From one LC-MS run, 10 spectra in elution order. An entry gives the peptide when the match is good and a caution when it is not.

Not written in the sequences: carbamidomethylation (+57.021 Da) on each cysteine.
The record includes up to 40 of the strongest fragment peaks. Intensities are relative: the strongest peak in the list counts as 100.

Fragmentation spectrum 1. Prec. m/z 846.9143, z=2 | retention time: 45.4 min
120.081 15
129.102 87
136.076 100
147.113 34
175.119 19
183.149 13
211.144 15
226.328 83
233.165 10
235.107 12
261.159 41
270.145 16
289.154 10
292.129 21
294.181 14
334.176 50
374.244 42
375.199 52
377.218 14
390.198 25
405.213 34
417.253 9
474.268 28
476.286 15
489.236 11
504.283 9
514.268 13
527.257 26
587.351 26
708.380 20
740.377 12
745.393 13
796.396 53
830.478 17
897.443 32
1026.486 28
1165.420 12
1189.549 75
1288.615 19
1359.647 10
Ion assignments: y1 (147.113) | y3 (261.159) | y5 (405.213) | y6 (504.283) | y9 (745.393) | b12 (1189.549) | b13 (1288.615) | y1-18 (129.102)
First choice: KM(ox)GNDVSVTPGSVSGGGK 0.55; else something unlisted 0.45
Precursor neutral mass: 1691.814 Da

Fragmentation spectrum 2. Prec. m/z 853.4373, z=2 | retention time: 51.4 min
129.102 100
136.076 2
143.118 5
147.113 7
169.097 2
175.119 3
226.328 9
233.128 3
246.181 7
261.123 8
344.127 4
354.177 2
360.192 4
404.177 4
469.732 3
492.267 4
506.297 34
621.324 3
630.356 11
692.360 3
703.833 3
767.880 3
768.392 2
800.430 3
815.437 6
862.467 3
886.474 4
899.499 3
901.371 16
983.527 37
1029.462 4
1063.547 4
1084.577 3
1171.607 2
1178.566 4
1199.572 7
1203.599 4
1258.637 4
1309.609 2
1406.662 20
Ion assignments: y1 (147.113) | y2 (246.181) | y4 (506.297) | y5 (621.324) | y6 (692.360) | y8 (862.467) | y10 (1063.547) | y11 (1178.566) | y12 (1309.609) | y13 (1406.662) | y13(2+) (703.833) | y14(2+) (767.880) | b12 (1199.572) | y1-18 (129.102) | a2 (143.118) | int(PMD) (344.127) | int(PYV) (360.192) | Imm-Y (136.076)
First choice: GLKPMDSNGLADPYVK picked at isotope +1 0.90
Backbone bonds with an ion: 11 of 15
Precursor neutral mass: 1704.860 Da (M+1 peak)
Probably co-isolated: SSGATPVSGPPPPAVSSTPAGQPTAVSR/3 at m/z 854.11, with y1 (175.119) | b5 (404.177) | y6 (630.356) | y8 (815.437) | y9 (886.474) | y10 (983.527) | y11 (1084.577) | y12 (1171.607) | b14 (1203.599) | y13 (1258.637)

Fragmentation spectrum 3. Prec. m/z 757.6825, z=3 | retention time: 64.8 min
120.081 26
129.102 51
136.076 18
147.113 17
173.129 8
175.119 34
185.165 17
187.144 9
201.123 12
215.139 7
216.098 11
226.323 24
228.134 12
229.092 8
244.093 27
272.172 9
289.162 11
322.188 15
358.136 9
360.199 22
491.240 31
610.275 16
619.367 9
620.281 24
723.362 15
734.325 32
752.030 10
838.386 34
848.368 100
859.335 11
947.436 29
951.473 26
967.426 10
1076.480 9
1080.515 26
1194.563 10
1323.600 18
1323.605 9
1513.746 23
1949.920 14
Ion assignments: -
First choice: unassigned
Precursor neutral mass: 2270.026 Da

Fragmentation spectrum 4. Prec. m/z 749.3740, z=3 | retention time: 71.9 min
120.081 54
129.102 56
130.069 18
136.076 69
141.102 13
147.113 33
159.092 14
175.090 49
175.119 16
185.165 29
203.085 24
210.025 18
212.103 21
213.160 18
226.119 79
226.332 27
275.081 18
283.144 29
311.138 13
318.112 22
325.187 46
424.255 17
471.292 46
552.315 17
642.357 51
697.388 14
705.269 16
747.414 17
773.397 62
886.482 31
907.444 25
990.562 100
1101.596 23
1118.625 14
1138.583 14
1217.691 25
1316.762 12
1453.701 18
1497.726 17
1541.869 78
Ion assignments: -
First choice: no reliable match
Precursor neutral mass: 2245.100 Da

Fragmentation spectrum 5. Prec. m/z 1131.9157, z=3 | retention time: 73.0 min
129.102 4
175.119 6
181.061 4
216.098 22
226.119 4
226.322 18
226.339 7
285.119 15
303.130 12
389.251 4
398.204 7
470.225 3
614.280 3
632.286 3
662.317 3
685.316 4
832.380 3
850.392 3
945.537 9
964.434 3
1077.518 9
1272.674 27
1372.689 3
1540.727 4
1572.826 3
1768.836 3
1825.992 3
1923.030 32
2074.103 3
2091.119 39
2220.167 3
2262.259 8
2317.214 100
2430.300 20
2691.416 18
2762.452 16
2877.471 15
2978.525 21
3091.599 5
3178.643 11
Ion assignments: -
First choice: none found
Precursor neutral mass: 3392.725 Da

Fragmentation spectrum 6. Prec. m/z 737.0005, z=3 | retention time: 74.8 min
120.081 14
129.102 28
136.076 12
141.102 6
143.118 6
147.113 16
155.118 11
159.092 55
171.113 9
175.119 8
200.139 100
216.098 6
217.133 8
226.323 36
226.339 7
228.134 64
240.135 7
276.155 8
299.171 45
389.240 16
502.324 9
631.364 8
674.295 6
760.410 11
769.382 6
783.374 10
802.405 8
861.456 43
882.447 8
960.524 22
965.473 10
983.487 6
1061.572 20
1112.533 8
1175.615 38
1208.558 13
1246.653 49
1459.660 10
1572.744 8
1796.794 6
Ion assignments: -
First choice: unknown
Precursor neutral mass: 2207.980 Da
Seems to contain ions of: NLANTVTEEILEK/2 at m/z 737.39, with y1 (147.113) | b2 (228.134) | y2 (276.155) | b3 (299.171) | y3 (389.240) | y4 (502.324) | y5 (631.364) | y6 (760.410) | y7 (861.456) | y8 (960.524) | y9 (1061.572) | y10 (1175.615) | y11 (1246.653)

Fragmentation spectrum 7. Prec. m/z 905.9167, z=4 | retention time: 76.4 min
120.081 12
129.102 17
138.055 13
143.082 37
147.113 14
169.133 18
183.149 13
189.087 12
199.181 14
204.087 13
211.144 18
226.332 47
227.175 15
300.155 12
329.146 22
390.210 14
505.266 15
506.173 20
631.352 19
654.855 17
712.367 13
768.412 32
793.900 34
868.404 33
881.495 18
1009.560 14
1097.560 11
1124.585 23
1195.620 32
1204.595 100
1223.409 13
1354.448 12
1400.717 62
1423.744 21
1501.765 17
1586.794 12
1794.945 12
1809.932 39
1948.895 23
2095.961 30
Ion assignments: -
First choice: no reliable match
Precursor neutral mass: 3619.638 Da

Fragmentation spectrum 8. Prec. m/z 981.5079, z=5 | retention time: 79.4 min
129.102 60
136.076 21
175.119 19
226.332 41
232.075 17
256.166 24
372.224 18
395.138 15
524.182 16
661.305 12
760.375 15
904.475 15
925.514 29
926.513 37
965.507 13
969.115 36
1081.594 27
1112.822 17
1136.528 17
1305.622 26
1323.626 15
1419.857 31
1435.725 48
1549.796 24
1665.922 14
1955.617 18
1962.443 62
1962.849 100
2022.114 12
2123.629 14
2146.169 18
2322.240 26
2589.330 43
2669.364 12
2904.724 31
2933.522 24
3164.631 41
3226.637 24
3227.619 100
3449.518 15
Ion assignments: -
First choice: unknown
Precursor neutral mass: 4902.503 Da

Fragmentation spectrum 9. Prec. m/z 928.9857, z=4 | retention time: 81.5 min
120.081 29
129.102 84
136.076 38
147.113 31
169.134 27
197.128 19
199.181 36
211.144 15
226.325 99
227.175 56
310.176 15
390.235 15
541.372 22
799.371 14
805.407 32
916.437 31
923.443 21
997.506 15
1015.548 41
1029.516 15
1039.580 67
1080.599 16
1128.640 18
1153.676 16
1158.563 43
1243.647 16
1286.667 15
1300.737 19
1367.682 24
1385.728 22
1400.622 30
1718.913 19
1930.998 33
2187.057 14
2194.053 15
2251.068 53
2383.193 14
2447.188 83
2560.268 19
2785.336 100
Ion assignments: -
First choice: unidentified
Precursor neutral mass: 3711.914 Da
Seems to contain ions of: SRLEVTDDLEKVCNEVVDTCLYK/3 at m/z 929.12, with y1 (147.113) | y2 (310.176) | y6 (799.371) | b8 (916.437) | y8 (997.506) | b9 (1029.516) | b10 (1158.563) | b11 (1286.667) | b12 (1385.728) | y11 (1400.622)

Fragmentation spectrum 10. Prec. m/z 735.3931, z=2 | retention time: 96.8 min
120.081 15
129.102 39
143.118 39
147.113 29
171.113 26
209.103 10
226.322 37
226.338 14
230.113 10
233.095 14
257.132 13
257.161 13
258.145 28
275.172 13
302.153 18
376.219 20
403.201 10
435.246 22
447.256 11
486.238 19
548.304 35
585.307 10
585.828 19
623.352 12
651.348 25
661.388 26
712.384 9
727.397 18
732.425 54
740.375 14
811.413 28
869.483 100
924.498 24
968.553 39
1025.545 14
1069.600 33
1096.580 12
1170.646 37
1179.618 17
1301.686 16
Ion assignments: y5 (623.352) | Imm-F (120.081)
First choice: VHAPGCKPLSTFR 0.40; else VAHPGCKPLSTFR 0.05; else something unlisted 0.55
Precursor neutral mass: 1468.772 Da

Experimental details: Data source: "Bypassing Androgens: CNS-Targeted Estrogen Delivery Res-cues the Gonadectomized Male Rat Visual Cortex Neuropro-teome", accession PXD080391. The biological source of the sample is Rattus norvegicus. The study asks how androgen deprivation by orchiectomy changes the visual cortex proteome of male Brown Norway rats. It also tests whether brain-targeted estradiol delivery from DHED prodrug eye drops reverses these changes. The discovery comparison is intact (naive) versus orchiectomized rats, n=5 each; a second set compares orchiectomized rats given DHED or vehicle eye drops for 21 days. Sample details: strain: Brown Norway; material: visual cortex; treatment: orchiectomy. Peptides were produced with trypsin as the protease. Spectra from Orbitrap Exploris 480.